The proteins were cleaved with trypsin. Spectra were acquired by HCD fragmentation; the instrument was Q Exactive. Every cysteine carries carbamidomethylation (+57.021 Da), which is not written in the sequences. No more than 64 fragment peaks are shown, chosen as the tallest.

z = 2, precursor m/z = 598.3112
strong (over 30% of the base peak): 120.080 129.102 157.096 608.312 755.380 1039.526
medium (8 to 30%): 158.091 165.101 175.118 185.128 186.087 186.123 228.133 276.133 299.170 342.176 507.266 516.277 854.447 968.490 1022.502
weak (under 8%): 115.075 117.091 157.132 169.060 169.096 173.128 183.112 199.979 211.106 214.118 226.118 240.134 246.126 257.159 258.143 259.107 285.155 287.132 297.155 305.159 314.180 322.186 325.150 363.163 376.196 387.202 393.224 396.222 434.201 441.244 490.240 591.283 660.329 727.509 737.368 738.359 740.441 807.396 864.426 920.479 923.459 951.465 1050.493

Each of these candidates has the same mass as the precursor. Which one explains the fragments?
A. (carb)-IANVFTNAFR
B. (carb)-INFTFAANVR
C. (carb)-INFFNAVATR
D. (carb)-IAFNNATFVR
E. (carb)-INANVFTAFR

Answer: A

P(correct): 90%
Interpreted peaks: Imm-F 120.080, a1 129.102, b1 157.096, y1-NH3 158.091, y1 175.118, internal AN 186.087, internal NV-CO 186.123, internal NV 214.118, b2 228.133, internal ANV 285.155, internal TNA 287.132, y2-NH3 305.159, a3 314.180, y2 322.186, b3-NH3 325.150, b3 342.176, internal FTN 363.163, y3-NH3 376.196, y3 393.224, internal FTNA 434.201, b4 441.244, y4-NH3 490.240, y4 507.266, y5-NH3 591.283, y5 608.312, y6-H2O 737.368, y6-NH3 738.359, y6 755.380, y7 854.447, y8-NH3 951.465, y8 968.490, y9-NH3 1022.502, y9 1039.526